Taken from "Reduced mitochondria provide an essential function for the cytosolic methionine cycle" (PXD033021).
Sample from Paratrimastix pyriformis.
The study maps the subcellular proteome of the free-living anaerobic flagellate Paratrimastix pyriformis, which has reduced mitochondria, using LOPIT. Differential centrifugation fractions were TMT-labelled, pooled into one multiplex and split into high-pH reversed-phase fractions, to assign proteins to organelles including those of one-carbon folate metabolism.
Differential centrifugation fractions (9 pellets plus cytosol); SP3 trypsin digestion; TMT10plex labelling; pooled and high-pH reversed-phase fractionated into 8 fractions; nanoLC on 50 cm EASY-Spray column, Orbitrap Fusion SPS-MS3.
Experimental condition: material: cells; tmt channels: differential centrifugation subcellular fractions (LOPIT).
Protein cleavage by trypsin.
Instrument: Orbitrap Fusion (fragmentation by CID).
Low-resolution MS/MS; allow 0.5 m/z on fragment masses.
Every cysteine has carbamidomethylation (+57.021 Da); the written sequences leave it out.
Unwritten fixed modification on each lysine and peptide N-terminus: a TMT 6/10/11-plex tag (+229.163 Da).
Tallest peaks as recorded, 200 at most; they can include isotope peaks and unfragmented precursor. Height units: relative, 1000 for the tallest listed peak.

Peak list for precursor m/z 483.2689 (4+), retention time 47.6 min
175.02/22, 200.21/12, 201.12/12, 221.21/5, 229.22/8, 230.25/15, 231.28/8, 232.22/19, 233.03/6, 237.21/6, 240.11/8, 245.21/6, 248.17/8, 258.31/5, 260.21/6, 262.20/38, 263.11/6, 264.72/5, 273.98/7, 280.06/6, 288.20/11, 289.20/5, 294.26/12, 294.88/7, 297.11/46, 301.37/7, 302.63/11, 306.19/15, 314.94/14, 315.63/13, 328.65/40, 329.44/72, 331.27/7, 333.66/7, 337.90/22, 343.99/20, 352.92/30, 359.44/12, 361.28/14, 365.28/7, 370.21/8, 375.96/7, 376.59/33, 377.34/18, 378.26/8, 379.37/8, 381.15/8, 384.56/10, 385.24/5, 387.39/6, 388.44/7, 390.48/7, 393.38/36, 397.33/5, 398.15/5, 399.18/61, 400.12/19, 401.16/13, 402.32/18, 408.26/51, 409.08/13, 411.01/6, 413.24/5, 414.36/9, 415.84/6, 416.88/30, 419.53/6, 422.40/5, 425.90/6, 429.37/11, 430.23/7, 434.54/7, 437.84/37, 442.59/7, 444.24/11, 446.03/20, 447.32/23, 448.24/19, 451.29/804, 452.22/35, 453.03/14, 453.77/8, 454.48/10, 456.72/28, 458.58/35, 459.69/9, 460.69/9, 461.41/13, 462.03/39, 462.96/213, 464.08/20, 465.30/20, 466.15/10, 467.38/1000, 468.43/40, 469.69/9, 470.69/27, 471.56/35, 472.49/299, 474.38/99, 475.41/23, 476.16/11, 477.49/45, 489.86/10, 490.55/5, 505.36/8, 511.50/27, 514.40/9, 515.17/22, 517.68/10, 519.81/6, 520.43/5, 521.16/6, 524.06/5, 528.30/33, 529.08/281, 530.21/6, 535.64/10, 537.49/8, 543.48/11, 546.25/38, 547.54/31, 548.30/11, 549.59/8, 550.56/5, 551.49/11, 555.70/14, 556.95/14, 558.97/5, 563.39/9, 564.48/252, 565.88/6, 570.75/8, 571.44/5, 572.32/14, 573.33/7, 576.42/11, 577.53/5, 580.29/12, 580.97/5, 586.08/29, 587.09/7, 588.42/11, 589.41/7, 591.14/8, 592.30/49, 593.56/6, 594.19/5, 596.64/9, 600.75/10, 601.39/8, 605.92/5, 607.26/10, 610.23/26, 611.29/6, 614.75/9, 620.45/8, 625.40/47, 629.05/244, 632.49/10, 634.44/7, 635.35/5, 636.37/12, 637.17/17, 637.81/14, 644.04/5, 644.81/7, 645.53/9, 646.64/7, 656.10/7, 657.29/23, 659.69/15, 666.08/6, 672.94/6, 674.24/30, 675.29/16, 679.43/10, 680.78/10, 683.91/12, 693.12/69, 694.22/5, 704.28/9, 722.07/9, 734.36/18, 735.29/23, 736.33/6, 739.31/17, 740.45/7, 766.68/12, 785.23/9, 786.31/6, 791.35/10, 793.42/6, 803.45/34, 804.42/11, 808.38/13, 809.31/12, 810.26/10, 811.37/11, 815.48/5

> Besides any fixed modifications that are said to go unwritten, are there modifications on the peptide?
Yes, namely oxidation on M9.

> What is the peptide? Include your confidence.
- KVEQLAEQM(+15.99)HSR	0.99

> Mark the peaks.
b4²⁺ at 472.49, b5²⁺ or y4-NH3 at 529.08, b6²⁺ at 564.48, b7²⁺ at 629.05, b8²⁺ at 693.12, y3 at 399.18, y2 at 262.20, y4 at 546.25, y7²⁺ at 437.84, y6 at 803.45, y5 at 674.24, y1 at 175.02, y3 M+1 at 400.12, y5 M+1 at 675.29, y6 M+1 at 804.42

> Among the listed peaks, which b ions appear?
b4, b6, b7 and b8.

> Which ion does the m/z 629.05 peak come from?
It is b7²⁺ at m/z 629.05: the first 7 residues (KVEQLAE), charge 2+.

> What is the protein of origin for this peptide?
RNA helicase (PAPYR_2619, A0ABQ8UPS0), residues 286 to 297.

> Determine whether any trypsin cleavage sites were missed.
Count: 1. Location: after K1.